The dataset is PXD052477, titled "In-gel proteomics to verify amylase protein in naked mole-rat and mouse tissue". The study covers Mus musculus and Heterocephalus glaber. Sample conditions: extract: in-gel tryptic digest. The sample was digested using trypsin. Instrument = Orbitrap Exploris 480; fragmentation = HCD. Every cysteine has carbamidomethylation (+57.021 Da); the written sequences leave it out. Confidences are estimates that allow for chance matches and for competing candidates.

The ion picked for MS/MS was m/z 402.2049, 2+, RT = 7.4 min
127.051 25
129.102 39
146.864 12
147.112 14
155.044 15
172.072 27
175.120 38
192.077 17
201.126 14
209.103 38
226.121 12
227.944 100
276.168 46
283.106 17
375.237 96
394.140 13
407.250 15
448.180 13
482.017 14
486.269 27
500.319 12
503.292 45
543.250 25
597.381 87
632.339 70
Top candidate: GNEQVTR (confidence 99%)
Calculated mass: 802.3933 Da
Precursor mass error: +2.4 ppm
Share of listed intensity explained: 48%
Backbone bonds with an ion: 5 of 6
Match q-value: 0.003
Observed mass: 802.395 Da
Cleavage: one end was not made by the enzyme
Order not shown by the fragments: G1-N2
Matched peaks: 175.120 [y1 +R], 276.168 [y2 +T], 375.237 [y3 +V], 503.292 [y4 +Q], 632.339 [y5 +E], 172.072 [b2 +GN], 486.269 [y4-NH3], 155.044 [b2-NH3], 283.106 [b3-H2O], 201.126 [internal VT]